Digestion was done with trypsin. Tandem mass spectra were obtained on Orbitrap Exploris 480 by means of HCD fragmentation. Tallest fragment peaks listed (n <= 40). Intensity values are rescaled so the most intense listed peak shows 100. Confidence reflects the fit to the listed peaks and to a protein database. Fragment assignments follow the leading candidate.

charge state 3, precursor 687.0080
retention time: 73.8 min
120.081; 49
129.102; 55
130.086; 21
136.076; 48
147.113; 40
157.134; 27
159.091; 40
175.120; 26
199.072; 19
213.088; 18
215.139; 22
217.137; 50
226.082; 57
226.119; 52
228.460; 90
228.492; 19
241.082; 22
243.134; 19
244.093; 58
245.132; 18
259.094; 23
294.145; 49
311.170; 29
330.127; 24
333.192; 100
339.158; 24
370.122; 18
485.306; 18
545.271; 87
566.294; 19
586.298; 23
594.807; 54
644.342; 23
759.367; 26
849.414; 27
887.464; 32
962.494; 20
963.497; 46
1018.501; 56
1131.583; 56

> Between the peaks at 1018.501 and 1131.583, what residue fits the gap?
That is a gap of 113.082, so it matches leucine or isoleucine (L/I) (residue mass 113.084).

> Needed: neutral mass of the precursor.
Neutral mass: 2058.002 Da; formula: (m/z − 1.00728) × 3.

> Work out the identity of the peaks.
* 129.102 = y1-H2O+
* 130.086 = y1-NH3+
* 147.113 = y1+
* 159.091 = immonium W
* 213.088 = internal PD
* 215.139 = internal LE-CO
* 217.137 = internal IM-CO
* 226.082 = b2-H2O+
* 241.082 = internal EE-H2O
* 243.134 = internal LE
* 244.093 = b2+
* 245.132 = internal IM
* 259.094 = internal EE
* 330.127 = internal EEA
* 333.192 = y2+
* 545.271 = y4+
* 566.294 = y9++
* 644.342 = y5+
* 759.367 = y6+
* 887.464 = y7+
* 1018.501 = y8+
* 1131.583 = y9+

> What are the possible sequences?
1. ENLEEEAIIMKDVPDWK: very high, 99%

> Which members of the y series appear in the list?
y1, y2, y4, y5, y6, y7, y8 and y9.